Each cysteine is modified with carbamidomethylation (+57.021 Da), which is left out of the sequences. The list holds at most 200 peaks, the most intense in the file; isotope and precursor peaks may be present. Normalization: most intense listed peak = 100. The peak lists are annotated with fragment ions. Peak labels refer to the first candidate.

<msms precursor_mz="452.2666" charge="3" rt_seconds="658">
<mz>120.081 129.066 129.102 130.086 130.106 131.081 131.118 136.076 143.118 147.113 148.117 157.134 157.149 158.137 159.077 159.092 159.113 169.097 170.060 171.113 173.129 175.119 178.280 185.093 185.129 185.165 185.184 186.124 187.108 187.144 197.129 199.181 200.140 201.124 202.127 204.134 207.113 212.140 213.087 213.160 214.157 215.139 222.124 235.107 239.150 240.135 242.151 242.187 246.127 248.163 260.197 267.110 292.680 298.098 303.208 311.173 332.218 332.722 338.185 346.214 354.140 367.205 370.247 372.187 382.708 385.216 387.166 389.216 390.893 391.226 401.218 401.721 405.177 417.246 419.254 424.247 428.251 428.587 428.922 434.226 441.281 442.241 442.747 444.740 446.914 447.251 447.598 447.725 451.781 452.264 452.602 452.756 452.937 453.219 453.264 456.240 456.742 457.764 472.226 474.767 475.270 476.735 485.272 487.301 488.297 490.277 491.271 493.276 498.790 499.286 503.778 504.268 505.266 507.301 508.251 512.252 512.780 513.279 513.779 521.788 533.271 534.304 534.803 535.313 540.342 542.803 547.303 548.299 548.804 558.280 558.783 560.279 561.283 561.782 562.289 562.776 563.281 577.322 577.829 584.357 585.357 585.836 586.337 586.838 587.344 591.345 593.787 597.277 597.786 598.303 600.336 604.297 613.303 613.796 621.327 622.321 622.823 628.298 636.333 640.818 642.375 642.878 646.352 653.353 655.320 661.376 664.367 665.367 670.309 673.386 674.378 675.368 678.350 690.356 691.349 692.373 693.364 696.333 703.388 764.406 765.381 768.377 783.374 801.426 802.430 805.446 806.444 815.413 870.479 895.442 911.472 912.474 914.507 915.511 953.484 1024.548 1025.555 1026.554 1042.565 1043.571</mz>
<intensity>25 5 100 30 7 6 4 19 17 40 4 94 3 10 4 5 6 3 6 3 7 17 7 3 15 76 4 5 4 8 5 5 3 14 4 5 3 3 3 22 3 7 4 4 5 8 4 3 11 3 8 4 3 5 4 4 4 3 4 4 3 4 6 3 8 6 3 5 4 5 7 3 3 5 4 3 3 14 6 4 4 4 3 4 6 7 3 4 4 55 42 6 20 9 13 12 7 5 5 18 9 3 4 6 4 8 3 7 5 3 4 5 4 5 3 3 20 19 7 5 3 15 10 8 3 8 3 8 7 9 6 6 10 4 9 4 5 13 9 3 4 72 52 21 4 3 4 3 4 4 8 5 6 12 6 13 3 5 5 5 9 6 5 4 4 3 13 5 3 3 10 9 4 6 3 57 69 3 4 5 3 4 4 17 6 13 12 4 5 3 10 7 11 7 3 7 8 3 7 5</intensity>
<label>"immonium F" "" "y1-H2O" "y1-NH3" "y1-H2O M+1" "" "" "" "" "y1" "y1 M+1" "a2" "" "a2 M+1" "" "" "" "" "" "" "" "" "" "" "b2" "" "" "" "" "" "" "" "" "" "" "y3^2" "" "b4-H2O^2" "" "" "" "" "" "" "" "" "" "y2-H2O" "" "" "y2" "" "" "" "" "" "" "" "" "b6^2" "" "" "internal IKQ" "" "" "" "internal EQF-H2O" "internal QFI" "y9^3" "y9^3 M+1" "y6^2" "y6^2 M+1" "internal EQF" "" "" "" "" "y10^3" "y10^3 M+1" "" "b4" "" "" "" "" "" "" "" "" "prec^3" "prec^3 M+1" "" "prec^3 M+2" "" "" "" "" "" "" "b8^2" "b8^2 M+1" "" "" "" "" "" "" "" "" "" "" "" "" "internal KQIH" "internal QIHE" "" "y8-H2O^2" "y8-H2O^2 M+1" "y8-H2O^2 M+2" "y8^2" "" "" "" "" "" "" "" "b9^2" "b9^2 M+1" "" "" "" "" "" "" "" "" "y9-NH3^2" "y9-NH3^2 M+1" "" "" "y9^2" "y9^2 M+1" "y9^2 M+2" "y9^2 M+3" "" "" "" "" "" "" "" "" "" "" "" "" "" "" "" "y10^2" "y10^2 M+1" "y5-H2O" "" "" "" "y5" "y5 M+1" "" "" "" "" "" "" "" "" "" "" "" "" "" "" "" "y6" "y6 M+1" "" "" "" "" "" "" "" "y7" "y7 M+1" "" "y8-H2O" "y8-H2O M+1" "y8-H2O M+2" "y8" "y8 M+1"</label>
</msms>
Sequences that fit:
1) AIKQIHEQFIK 0.99
PTMs: none
Molecular formula: C63H103N17O16
Theoretical neutral mass: 1353.7769 Da
Cleavages seen: 9 of 10
Protein: Synaptonemal complex protein 3 (Sycp3, M0QWF4)
Protein's organism: Mus musculus

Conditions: The sample was prepared from Mus musculus. Sample conditions: material: chromatoid body from testis; genotype: control (Smg6 floxed, Ngn3-Cre negative); extract: DDX4 immunoprecipitation (chromatoid body isolation). Peptides were produced with trypsin as the protease. These are HCD spectra acquired on LTQ Orbitrap Elite.